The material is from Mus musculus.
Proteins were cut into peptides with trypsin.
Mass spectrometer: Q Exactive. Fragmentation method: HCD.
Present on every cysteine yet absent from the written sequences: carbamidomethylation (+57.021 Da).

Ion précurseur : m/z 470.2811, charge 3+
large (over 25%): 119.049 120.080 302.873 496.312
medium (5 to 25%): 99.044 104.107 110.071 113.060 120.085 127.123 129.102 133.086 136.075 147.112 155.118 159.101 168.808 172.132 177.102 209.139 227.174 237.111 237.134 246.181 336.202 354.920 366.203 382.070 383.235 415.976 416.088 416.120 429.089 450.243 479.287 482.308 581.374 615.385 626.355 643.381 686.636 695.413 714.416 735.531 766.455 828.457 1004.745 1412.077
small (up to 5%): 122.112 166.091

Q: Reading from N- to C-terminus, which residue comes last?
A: Lysine, i.e. K.

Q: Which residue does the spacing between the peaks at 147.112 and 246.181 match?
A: With a residue mass of 99.068, valine (V) matches the gap of 99.069.

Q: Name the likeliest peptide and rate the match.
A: (+26.02)-KLDLFANVVHVK - fairly confident, 90%

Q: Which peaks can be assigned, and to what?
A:
110.071  H immonium
120.080  F immonium
127.123  a1
129.102  y1-18
147.112  y1
155.118  b1
209.139  internal-VH-28
237.134  internal-VH
246.181  y2
336.202  internal-VVH
366.203  b3-17
450.243  internal-NVVH
479.287  b4-17
482.308  y4
496.312  b4
581.374  y5
615.385  a5
626.355  b5-17
643.381  b5
695.413  y6
714.416  b6
766.455  y7
828.457  b7

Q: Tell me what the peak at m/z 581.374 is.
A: Identity of m/z 581.374: y5 - the last 5 residues (VVHVK), charge 1+.